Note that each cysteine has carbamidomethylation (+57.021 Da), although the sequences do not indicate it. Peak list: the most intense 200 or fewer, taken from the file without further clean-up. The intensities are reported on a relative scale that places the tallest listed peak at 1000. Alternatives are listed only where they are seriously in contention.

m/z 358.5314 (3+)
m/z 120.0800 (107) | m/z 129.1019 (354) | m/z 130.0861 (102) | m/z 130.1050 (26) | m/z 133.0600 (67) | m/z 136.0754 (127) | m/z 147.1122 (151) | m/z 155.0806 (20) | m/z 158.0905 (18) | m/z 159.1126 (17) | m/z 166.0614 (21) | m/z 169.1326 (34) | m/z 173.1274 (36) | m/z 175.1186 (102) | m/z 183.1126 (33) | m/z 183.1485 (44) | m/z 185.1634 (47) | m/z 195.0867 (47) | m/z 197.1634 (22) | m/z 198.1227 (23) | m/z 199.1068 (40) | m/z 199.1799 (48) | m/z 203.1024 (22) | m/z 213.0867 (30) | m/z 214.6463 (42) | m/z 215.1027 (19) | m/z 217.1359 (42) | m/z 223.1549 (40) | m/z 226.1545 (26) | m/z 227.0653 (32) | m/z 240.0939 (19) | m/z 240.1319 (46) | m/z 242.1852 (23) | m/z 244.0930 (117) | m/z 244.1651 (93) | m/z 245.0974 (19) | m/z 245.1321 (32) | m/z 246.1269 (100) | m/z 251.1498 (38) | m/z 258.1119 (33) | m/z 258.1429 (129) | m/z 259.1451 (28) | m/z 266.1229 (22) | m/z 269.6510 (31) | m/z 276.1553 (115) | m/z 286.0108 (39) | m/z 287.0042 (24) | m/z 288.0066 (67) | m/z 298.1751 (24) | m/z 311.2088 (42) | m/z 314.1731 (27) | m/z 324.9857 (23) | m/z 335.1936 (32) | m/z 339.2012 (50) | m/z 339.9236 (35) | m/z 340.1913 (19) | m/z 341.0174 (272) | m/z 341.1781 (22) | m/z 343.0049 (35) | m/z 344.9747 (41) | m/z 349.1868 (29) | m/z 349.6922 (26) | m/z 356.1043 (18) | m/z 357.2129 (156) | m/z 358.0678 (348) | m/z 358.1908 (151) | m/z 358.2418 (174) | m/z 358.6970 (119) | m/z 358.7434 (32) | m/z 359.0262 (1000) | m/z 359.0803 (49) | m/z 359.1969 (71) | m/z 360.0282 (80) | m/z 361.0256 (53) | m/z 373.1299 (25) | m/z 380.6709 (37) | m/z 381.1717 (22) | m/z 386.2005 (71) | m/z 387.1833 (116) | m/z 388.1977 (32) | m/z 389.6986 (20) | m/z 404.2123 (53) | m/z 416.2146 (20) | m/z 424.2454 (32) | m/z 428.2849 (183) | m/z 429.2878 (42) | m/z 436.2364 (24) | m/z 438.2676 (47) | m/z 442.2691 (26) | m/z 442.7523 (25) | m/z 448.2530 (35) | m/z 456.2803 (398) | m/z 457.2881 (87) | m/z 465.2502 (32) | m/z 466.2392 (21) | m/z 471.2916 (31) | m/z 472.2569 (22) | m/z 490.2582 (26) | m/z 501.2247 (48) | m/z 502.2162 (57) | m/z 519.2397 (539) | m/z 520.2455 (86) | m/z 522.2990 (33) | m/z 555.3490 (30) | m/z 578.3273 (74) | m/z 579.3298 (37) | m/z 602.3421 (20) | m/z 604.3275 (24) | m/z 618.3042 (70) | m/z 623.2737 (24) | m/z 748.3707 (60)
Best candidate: KLDVVDQEK
Est. probability: 0.99
Other candidates: n/a
Modified residues: none | Elemental formula: C46H80N12O17 | Matched intensity: 34% | Bonds covered: 6 of 8 | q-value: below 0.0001 | Precursor neutral mass: 1072.572 Da
Peak annotations: 147.1122 y1; 276.1553 y2; 404.2123 y3; 519.2397 y4; 618.3042 y5; 242.1852 b2; 456.2803 b4; 555.3490 b5; 129.1019 y1-H2O; 130.0861 y1-NH3; 258.1429 y2-H2O; 386.2005 y3-H2O; 387.1833 y3-NH3; 501.2247 y4-H2O; 502.2162 y4-NH3; 339.2012 b3-H2O; 438.2676 b4-H2O; 428.2849 a4; 130.1050 y1-H2O isotope; 259.1451 y2-H2O isotope; 429.2878 a4 isotope; 457.2881 b4 isotope; 520.2455 y4 isotope

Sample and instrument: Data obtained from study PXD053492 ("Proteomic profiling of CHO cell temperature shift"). The material is from Cricetulus griseus. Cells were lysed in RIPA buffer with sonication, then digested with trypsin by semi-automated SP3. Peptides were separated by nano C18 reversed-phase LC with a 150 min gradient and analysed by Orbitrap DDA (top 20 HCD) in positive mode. Recorded for this sample: strain: CHO-K1 (monoclonal antibody producing); material: cells; medium: SFM-II; treatment: temperature shift to 31 °C. The peptides come from proteins digested with trypsin. Fragmentation was carried out by HCD, with Orbitrap Eclipse as the instrument.